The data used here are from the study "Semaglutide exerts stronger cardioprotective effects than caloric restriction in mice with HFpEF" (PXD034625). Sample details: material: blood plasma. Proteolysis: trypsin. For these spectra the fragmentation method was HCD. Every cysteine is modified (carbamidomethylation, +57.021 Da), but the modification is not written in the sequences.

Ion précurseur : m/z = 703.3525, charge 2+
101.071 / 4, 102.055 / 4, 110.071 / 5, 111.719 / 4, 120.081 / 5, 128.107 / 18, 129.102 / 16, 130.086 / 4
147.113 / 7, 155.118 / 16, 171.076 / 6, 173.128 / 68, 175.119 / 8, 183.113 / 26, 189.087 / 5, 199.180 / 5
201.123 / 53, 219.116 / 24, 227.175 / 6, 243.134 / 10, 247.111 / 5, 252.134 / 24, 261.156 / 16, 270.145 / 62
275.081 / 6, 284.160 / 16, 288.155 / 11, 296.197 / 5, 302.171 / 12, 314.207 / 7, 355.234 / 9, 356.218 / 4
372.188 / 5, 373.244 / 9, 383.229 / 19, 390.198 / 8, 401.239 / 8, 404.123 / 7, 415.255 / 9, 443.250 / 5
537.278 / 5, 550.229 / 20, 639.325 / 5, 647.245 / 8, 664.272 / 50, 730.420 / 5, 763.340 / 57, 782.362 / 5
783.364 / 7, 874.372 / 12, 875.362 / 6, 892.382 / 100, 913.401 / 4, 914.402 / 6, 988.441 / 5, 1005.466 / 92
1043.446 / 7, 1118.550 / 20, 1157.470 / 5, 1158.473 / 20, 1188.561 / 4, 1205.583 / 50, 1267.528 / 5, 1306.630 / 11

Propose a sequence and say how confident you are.
1) VTSLLEVNCENK (99%)

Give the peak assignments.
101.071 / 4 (?), 102.055 / 4 (imm. E), 110.071 / 5 (?), 111.719 / 4 (?), 120.081 / 5 (?), 128.107 / 18 (?), 129.102 / 16 (y(1)-18), 130.086 / 4 (y(1)-17)
147.113 / 7 (y(1)), 155.118 / 16 (?), 171.076 / 6 (int. TS-18), 173.128 / 68 (a(2)), 175.119 / 8 (?), 183.113 / 26 (b(2)-18), 189.087 / 5 (int. TS), 199.180 / 5 (int. LL-28)
201.123 / 53 (b(2)), 219.116 / 24 (?), 227.175 / 6 (int. LL), 243.134 / 10 (int. LE), 247.111 / 5 (?), 252.134 / 24 (?), 261.156 / 16 (y(2)), 270.145 / 62 (b(3)-18)
275.081 / 6 (int. NC), 284.160 / 16 (int. TSL-18), 288.155 / 11 (b(3)), 296.197 / 5 (int. SLL-18), 302.171 / 12 (int. TSL), 314.207 / 7 (int. SLL), 355.234 / 9 (?), 356.218 / 4 (int. LLE)
372.188 / 5 (y(3)-18), 373.244 / 9 (a(4)), 383.229 / 19 (b(4)-18), 390.198 / 8 (y(3)), 401.239 / 8 (b(4)), 404.123 / 7 (int. NCE), 415.255 / 9 (int. TSLL), 443.250 / 5 (int. SLLE)
537.278 / 5 (?), 550.229 / 20 (y(4)), 639.325 / 5 (?), 647.245 / 8 (y(5)-17), 664.272 / 50 (y(5)), 730.420 / 5 (?), 763.340 / 57 (y(6)), 782.362 / 5 (?)
783.364 / 7 (?), 874.372 / 12 (y(7)-18), 875.362 / 6 (y(7)-17), 892.382 / 100 (y(7)), 913.401 / 4 (?), 914.402 / 6 (?), 988.441 / 5 (y(8)-17), 1005.466 / 92 (y(8))
1043.446 / 7 (?), 1118.550 / 20 (y(9)), 1157.470 / 5 (?), 1158.473 / 20 (?), 1188.561 / 4 (y(10)-17), 1205.583 / 50 (y(10)), 1267.528 / 5 (?), 1306.630 / 11 (y(11))

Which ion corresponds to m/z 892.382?
Ion y(7) is the peak at m/z 892.382: the last 7 residues (EVNCENK), charge 1+.

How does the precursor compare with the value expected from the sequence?
The computed m/z is 703.3532; the error is therefore -1.0 ppm.

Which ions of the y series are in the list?
y1, y2, y3, y4, y5, y6, y7, y8, y9, y10 and y11.